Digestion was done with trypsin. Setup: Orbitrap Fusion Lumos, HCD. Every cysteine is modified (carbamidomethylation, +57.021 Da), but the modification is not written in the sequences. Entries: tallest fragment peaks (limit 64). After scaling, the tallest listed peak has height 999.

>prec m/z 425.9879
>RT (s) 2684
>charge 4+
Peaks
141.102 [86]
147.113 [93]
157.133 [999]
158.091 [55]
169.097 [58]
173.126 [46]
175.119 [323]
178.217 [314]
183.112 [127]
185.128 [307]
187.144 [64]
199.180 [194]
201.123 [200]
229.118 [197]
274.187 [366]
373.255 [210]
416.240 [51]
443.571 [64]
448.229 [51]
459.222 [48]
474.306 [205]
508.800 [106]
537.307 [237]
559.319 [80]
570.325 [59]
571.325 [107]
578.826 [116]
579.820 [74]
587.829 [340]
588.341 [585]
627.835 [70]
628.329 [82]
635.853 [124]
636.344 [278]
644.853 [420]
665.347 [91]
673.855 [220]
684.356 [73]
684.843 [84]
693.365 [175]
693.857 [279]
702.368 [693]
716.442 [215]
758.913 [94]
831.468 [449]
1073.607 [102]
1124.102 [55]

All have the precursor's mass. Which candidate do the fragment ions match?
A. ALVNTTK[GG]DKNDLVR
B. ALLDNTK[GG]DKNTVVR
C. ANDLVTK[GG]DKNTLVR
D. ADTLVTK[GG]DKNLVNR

Answer: B
Number of matched b and y ions: 4 for A, 17 for B, 2 for C and 1 for D.

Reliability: near certain, 99%
Annotation:
157.133 a2
158.091 y1-NH3
175.119 y1
183.112 int(TV-H2O)
185.128 b2
201.123 int(TV)
229.118 int(LD)
274.187 y2
373.255 y3
416.240 y7²⁺
443.571 b11³⁺
459.222 int(TK[GG]D)
474.306 y4
537.307 y8²⁺
570.325 y5-H2O
571.325 y5-NH3
578.826 y9-H2O²⁺
587.829 y9²⁺
588.341 y5
628.329 b6
635.853 y10-H2O²⁺
636.344 y10-NH3²⁺
644.853 y10²⁺
693.365 y11-H2O²⁺
693.857 y11-NH3²⁺
702.368 y11²⁺
716.442 y6
758.913 y12²⁺
831.468 y7
1073.607 y8